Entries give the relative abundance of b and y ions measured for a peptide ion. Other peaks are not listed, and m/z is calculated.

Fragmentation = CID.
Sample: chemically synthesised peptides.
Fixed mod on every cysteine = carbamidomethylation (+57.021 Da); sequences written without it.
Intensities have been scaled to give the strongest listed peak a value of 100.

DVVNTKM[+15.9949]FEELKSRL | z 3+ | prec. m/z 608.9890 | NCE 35
188.121 4 y3²⁺
215.103 16 b2
252.169 2 y4²⁺
288.203 1 y2
308.711 14 y5²⁺
314.171 8 b3
329.182 1 b6²⁺
373.232 7 y6²⁺
375.235 17 y3
428.214 3 b4
437.753 2 y7²⁺
476.234 4 b8²⁺
503.330 27 y4
511.287 23 y8²⁺
529.262 12 b5
540.755 7 b9²⁺
584.805 13 y9²⁺
616.414 25 y5
648.853 16 y10²⁺
657.357 3 b6
699.376 34 y11²⁺
725.866 6 b12²⁺
745.457 13 y6
756.398 98 y12²⁺
769.382 4 b13²⁺
804.392 4 b7
805.932 100 y13²⁺
855.466 3 y14²⁺
874.499 5 y7
951.460 1 b8
1021.568 3 y8
1080.503 3 b9
1168.603 2 y9
1209.546 4 b10
1296.698 1 y10
1322.630 1 b11

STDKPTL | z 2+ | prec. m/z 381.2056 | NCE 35
132.102 5 y1
189.087 33 b2
216.608 1 b4²⁺
233.150 1 y2
265.134 1 b5²⁺
287.166 1 y5²⁺
304.114 3 b3
315.658 2 b6²⁺
330.202 5 y3
337.690 5 y6²⁺
432.209 1 b4
458.297 7 y4
529.262 1 b5
573.324 100 y5
630.309 20 b6
674.372 3 y6

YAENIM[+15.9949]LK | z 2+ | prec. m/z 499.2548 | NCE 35
147.113 2 y1
235.108 34 b2
260.197 6 y2
364.150 10 b3
382.205 2 y6²⁺
407.232 18 y3
417.723 2 y7²⁺
478.193 5 b4
520.316 10 y4
591.277 6 b5
634.359 26 y5
738.313 3 b6
763.402 100 y6
834.439 21 y7
851.397 5 b7

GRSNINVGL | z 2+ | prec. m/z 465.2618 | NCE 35
132.102 1 y1
189.123 44 y2
208.106 1 b4²⁺
214.130 4 b2
264.648 1 b5²⁺
288.192 18 y3
301.162 1 b3
321.670 1 b6²⁺
371.204 29 b7²⁺
399.714 44 b8²⁺
402.235 14 y4
415.205 2 b4
515.319 1 y5
528.289 20 b5
629.362 1 y6
642.332 32 b6
716.394 1 y7
741.400 100 b7
798.422 19 b8

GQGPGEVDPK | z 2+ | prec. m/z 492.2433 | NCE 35
147.113 1 y1
186.087 18 b2
243.109 7 b3
244.166 92 y2
294.155 1 y5²⁺
340.162 1 b4
359.193 11 y3
371.193 5 y7²⁺
397.183 1 b5
399.703 22 y8²⁺
458.261 9 y4
463.733 1 y9²⁺
526.226 3 b6
587.304 2 y5
625.294 6 b7
644.325 2 y6
740.321 100 b8
741.378 50 y7
798.399 77 y8
837.374 1 b9

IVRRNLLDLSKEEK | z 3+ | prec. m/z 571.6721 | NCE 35
185.134 1 b3²⁺
203.103 1 y3²⁺
213.160 2 b2
263.185 1 b4²⁺
267.150 1 y4²⁺
276.155 9 y2
320.206 2 b5²⁺
367.208 1 y6²⁺
369.261 4 b3
405.198 2 y3
424.722 1 y7²⁺
433.290 3 b7²⁺
481.264 4 y8²⁺
490.804 74 b8²⁺
525.362 2 b4
533.293 3 y4
547.346 7 b9²⁺
590.862 6 b10²⁺
620.325 2 y5
639.405 2 b5
654.909 56 b11²⁺
672.878 1 y11²⁺
719.430 73 b12²⁺
733.409 14 y6
752.489 2 b6
783.952 100 b13²⁺
800.462 1 y13²⁺
848.436 5 y7
865.573 1 b7
961.520 1 y8
980.600 5 b8
1074.604 1 y9
1093.684 1 b9
1180.716 1 b10
1188.647 1 y10

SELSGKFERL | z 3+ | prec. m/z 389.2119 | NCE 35
132.102 1 y1
209.126 1 y3²⁺
217.082 16 b2
282.661 1 y4²⁺
288.203 1 y2
330.166 2 b3
346.708 1 y5²⁺
375.195 4 b7²⁺
375.219 4 y6²⁺
417.198 1 b4
417.246 1 y3
418.735 24 y7²⁺
439.716 1 b8²⁺
474.219 1 b5
475.277 100 y8²⁺
517.767 1 b9²⁺
539.798 4 y9²⁺
564.314 1 y4
602.314 1 b6
692.409 1 y5
749.383 1 b7
749.430 1 y6
836.462 1 y7

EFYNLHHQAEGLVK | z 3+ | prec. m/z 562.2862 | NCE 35
246.181 4 y2
277.118 8 b2
359.265 3 y3
372.716 9 y7²⁺
416.287 38 y4
440.182 7 b3
441.246 53 y8²⁺
471.217 7 b7²⁺
509.775 82 y9²⁺
535.246 11 b8²⁺
545.329 31 y5
554.225 4 b4
566.317 23 y10²⁺
570.765 2 b9²⁺
616.366 22 y6
623.339 100 y11²⁺
635.286 4 b10²⁺
663.797 2 b11²⁺
667.309 8 b5
704.870 94 y12²⁺
720.339 12 b12²⁺
744.425 12 y7
769.873 29 b13²⁺
778.404 10 y13²⁺
804.367 3 b6
881.484 10 y8
941.426 1 b7
1018.543 1 y9
1069.485 1 b8
1140.522 1 b9

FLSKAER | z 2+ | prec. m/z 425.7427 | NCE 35
175.119 23 y1
252.150 4 y4²⁺
261.160 23 b2
274.166 2 b5²⁺
295.666 31 y5²⁺
304.162 6 y2
348.192 56 b3
352.208 27 y6²⁺
375.199 22 y3
476.287 3 b4
503.294 15 y4
547.324 2 b5
590.326 100 y5
676.366 12 b6
703.410 6 y6

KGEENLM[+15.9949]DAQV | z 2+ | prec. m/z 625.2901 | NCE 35
186.124 1 b2
246.145 7 y2
315.166 7 b3
317.182 1 y3
409.689 2 b7²⁺
432.209 3 y4
444.209 4 b4
467.203 11 b8²⁺
502.721 51 b9²⁺
558.252 28 b5
566.751 100 b10²⁺
579.244 4 y5
671.336 10 b6
692.328 2 y6
806.371 2 y7
818.371 24 b7
933.398 13 b8
935.414 1 y8
1004.435 39 b9
1064.456 1 y9
1121.478 1 y10
1132.494 4 b10

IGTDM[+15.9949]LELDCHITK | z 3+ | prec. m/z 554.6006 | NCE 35
171.113 2 b2
181.126 1 y3²⁺
248.160 5 y2
249.655 1 y4²⁺
272.160 1 b3
329.671 14 y5²⁺
361.245 2 y3
387.184 7 y6²⁺
387.187 7 b4
443.726 16 y7²⁺
498.303 6 y4
508.247 3 y8²⁺
534.223 6 b5
564.790 3 y9²⁺
638.307 13 y10²⁺
647.307 2 b6
651.279 3 b11²⁺
658.334 5 y5
695.821 13 y11²⁺
707.821 3 b12²⁺
746.345 50 y12²⁺
758.345 16 b13²⁺
773.361 9 y6
774.855 100 y13²⁺
776.349 20 b7
886.445 7 y7
1004.461 2 b9
1015.488 2 y8
1128.572 1 y9
1164.491 1 b10
1301.550 1 b11

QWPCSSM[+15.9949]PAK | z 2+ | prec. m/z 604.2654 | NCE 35
218.150 1 y2
275.139 1 y5²⁺
315.145 19 b2
315.203 19 y3
398.670 1 y7²⁺
412.198 10 b3
447.196 100 y8²⁺
462.238 4 y4
540.236 92 y9²⁺
549.270 5 y5
636.302 6 y6
659.261 1 b5
746.293 1 b6
796.333 4 y7
893.328 47 b7
893.386 47 y8
1061.418 1 b9
1079.465 2 y9